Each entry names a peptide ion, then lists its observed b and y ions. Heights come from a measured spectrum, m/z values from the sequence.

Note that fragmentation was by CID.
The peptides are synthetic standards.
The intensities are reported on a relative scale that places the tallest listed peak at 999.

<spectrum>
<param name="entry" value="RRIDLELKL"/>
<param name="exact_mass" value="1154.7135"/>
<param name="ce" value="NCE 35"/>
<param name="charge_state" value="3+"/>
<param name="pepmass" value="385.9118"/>
<Mz>132.102 260.197 271.164 327.706 373.281 392.227 448.769 502.324 512.817 541.320 615.408</Mz>
<intensity>100 40 529 30 110 340 719 20 999 50 80</intensity>
<ann>"y1+" "y2+" "b4++" "b5++" "y3+" "b6++" "b7++" "y4+" "b8++" "b4+" "y5+"</ann>
</spectrum>

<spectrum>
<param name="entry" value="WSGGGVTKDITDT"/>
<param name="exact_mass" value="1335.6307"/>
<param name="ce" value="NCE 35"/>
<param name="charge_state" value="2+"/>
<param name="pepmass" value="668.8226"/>
<Mz>235.092 274.119 331.140 336.140 388.162 445.183 449.224 501.256 503.756 532.267 544.251 551.780 564.251 575.783 609.293 645.299 692.346 773.394 793.394 888.421 892.462 949.484 1001.505 1006.505 1063.527 1102.553 1150.559 1217.580</Mz>
<intensity>40 40 10 40 20 30 20 40 10 20 130 80 40 40 999 50 50 60 200 50 30 40 290 30 150 180 30 30</intensity>
<ann>"y2+" "b2+" "b3+" "y3+" "b4+" "b5+" "y4+" "b10++" "y10++" "y11++" "b6+" "b11++" "y5+" "y12++" "b12++" "b7+" "y6+" "b8+" "y7+" "b9+" "y8+" "y9+" "b10+" "y10+" "y11+" "b11+" "y12+" "b12+"</ann>
</spectrum>

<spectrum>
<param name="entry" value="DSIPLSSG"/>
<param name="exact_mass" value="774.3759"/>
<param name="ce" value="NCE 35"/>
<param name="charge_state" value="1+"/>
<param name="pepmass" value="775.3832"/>
<Mz>250.103 413.203 460.240 526.287 573.324 613.319 700.351</Mz>
<intensity>10 20 999 60 30 110 120</intensity>
<ann>"y3+" "b4+" "y5+" "b5+" "y6+" "b6+" "b7+"</ann>
</spectrum>

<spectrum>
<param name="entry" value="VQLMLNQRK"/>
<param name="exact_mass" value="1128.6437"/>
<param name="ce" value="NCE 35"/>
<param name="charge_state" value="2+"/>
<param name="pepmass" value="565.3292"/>
<Mz>228.134 303.214 329.703 341.218 395.224 431.272 451.766 472.259 492.276 515.795 545.315 585.343 658.399 699.386 789.440 827.444 902.524 983.545</Mz>
<intensity>375 62 42 312 62 104 728 146 146 354 500 62 500 62 708 21 999 166</intensity>
<ann>"b2+" "y2+" "y5++" "b3+" "y6++" "y3+" "y7++" "b4+" "b8++" "y8++" "y4+" "b5+" "y5+" "b6+" "y6+" "b7+" "y7+" "b8+"</ann>
</spectrum>

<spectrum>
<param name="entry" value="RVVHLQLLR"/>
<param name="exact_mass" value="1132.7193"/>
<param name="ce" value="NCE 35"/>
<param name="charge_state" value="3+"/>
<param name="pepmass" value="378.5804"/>
<Mz>175.119 246.656 256.177 265.176 288.203 303.198 321.719 355.245 367.227 390.248 401.287 423.769 439.782 480.311 489.316 492.304 529.346 605.388 642.430</Mz>
<intensity>80 440 80 10 100 110 230 350 350 50 599 100 20 20 20 999 729 90 240</intensity>
<ann>"y1+" "b4++" "b2+" "y4++" "y2+" "b5++" "y5++" "b3+" "b6++" "y6++" "y3+" "b7++" "y7++" "b8++" "y8++" "b4+" "y4+" "b5+" "y5+"</ann>
</spectrum>

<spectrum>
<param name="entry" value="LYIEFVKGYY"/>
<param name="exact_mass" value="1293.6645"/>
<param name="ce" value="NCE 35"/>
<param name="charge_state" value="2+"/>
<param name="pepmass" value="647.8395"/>
<Mz>182.081 277.155 345.145 390.239 402.166 475.771 509.766 519.281 530.261 557.303 591.297 629.329 666.350 765.418 776.398 893.513 905.440 950.535 1018.524 1113.598 1181.588</Mz>
<intensity>30 519 70 180 80 10 260 180 380 120 30 330 120 350 589 130 769 130 999 869 30</intensity>
<ann>"y1+" "b2+" "y2+" "b3+" "y3+" "b8++" "y8++" "b4+" "y4+" "b9++" "y9++" "y5+" "b5+" "b6+" "y6+" "b7+" "y7+" "b8+" "y8+" "b9+" "y9+"</ann>
</spectrum>

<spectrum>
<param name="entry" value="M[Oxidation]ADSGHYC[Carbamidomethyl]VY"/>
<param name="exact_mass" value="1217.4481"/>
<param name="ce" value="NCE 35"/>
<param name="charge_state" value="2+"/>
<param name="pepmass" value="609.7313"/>
<Mz>182.081 219.080 281.150 334.107 389.645 421.139 441.180 469.660 478.160 500.695 519.194 741.302 778.282 798.324 885.356 938.313 1000.383 1037.381</Mz>
<intensity>100 50 100 40 20 20 50 440 30 20 999 10 60 30 70 290 100 380</intensity>
<ann>"y1+" "b2+" "y2+" "b3+" "b7++" "b4+" "y3+" "b8++" "b5+" "y8++" "b9++" "y5+" "b7+" "y6+" "y7+" "b8+" "y8+" "b9+"</ann>
</spectrum>

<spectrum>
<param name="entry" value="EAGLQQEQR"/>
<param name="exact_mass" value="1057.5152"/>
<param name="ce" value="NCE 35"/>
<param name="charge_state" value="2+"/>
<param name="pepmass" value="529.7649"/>
<Mz>175.119 201.087 258.108 303.178 344.672 371.193 401.214 429.725 432.220 465.244 499.251 560.279 627.310 688.337 756.352 801.421 858.443 884.411</Mz>
<intensity>190 40 40 300 170 80 90 280 460 60 120 999 40 799 50 30 130 40</intensity>
<ann>"y1+" "b2+" "b3+" "y2+" "y5++" "b4+" "y6++" "y7++" "y3+" "y8++" "b5+" "y4+" "b6+" "y5+" "b7+" "y6+" "y7+" "b8+"</ann>
</spectrum>

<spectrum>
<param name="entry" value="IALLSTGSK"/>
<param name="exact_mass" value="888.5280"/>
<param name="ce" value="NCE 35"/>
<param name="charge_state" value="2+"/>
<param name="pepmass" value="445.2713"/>
<Mz>185.128 291.166 298.213 353.211 388.729 392.214 411.297 479.246 498.329 592.330 705.414 776.451</Mz>
<intensity>390 20 220 170 20 40 120 340 20 390 999 170</intensity>
<ann>"b2+" "y3+" "b3+" "y7++" "y8++" "y4+" "b4+" "y5+" "b5+" "y6+" "y7+" "y8+"</ann>
</spectrum>